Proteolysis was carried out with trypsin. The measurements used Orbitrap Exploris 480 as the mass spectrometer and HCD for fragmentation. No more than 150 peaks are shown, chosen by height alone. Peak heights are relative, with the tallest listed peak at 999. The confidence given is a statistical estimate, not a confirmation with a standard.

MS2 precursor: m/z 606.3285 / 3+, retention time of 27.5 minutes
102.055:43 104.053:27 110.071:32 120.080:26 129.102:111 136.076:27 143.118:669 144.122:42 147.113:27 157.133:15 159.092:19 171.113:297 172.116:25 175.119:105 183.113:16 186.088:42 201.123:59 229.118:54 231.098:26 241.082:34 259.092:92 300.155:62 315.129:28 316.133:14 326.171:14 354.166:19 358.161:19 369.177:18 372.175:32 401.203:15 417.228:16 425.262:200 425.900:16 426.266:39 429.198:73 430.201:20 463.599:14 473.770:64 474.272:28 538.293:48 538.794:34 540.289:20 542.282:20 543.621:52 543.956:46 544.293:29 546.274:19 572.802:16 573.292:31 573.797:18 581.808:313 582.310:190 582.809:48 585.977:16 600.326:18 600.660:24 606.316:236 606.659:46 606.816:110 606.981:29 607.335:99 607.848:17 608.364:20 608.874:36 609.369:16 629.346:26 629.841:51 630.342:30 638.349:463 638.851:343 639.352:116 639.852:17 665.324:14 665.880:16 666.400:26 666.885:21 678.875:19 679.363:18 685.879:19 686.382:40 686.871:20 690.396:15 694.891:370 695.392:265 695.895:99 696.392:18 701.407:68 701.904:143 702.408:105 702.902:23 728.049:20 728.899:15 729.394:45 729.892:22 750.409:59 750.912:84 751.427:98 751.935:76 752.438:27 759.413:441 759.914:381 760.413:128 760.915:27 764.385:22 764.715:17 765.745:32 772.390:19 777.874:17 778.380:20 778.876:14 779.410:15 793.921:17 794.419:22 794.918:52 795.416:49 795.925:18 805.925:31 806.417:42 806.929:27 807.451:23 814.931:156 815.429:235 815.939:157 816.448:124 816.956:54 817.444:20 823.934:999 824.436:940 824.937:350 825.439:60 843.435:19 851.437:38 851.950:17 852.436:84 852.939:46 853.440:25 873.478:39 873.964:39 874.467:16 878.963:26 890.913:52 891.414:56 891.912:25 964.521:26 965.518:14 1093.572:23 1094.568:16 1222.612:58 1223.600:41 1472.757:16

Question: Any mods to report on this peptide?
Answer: Nope.

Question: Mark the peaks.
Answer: 175.119 [y1 +R], 425.262 [y3 +HL], 540.289 [y4 +D], 417.228 [y6++ +HR], 473.770 [y7++ +L], 538.293 [y8++ +E], 581.808 [y9++ +S], 638.349 [y10++ +I], 694.891 [y11++ +I], 759.413 [y12++ +E], 823.934 [y13++ +E], 171.113 [b2 +AV], 300.155 [b3 +E], 429.198 [b4 +E], 542.282 [b5 +I], 679.363 [y5-NH3], 572.802 [y9-H2O++], 573.292 [y9-NH3++], 629.346 [y10-H2O++], 629.841 [y10-NH3++], 685.879 [y11-H2O++], 686.382 [y11-NH3++], 750.409 [y12-H2O++], 814.931 [y13-H2O++], 143.118 [a2], 401.203 [a4], 600.326 [parent-H2O+++], 183.113 [int IS-H2O], 201.123 [int IS], 229.118 [int VE], 231.098 [int EE-CO], 241.082 [int EE-H2O], 259.092 [int EE], 354.166 [int EEI-H2O], 358.161 [int VEE], 372.175 [int EEI], 102.055 [E immonium], 110.071 [H immonium], 144.122 [a2 isotope], 172.116 [b2 isotope], 426.266 [y3 isotope], 430.201 [b4 isotope], 474.272 [y7++ isotope], 538.794 [y8++ isotope], 573.797 [y9-NH3++ isotope], 582.310 [y9++ isotope], 582.809 [y9++ 2nd isotope], 600.660 [parent-H2O+++ isotope], 630.342 [y10-NH3++ isotope], 638.851 [y10++ isotope], 639.352 [y10++ 2nd isotope], 639.852 [y10++ 3rd isotope], 695.392 [y11++ isotope], 695.895 [y11++ 2nd isotope], 696.392 [y11++ 3rd isotope], 750.912 [y12-H2O++ isotope], 759.914 [y12++ isotope], 760.413 [y12++ 2nd isotope], 760.915 [y12++ 3rd isotope], 815.429 [y13-H2O++ isotope], 824.436 [y13++ isotope], 824.937 [y13++ 2nd isotope], 825.439 [y13++ 3rd isotope]

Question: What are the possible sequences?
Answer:
- AVEEIISELHRDHLR (0.99)

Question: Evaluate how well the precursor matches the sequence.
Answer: A theoretical m/z of 606.3270 puts the error at +2.5 ppm.